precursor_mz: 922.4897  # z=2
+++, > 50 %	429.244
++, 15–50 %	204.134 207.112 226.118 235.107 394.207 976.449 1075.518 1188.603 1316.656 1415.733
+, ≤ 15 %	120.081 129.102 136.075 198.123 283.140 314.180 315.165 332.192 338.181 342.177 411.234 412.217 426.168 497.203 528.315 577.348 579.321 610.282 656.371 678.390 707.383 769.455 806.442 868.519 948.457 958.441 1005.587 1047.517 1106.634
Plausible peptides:
* AYFDLQTHVIQVPQGK (prob. 99%)
Modified residues: none
Theoretical neutral mass: 1842.9628 Da
Precursor error: +1.1 ppm
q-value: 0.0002
Measured neutral mass: 1842.965 Da
Peaks accounted for:
429.244 y4
1075.518 b9
1316.656 b11
226.118 int(PQ)
207.112 a2
1188.603 b10
204.134 y2
976.449 b8
1415.733 b12
235.107 b2
528.315 y5
769.455 y7
497.203 b4
948.457 a8
1005.587 y9
411.234 y4-H2O
315.165 y3-NH3
136.075 imm(Y)
958.441 b8-H2O
283.140 int(PQG)
1106.634 y10
1047.517 a9
332.192 y3
120.081 imm(F)
129.102 y1-H2O
868.519 y8
426.168 int(YFD)
314.180 y3-H2O
198.123 int(PQ-CO)
656.371 y6
412.217 y4-NH3
610.282 b5
338.181 int(THV)

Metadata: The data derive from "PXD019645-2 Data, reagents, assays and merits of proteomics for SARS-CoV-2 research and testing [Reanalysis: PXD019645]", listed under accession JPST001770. Proteolysis was carried out with trypsin. The instrument used was Orbitrap Fusion Lumos.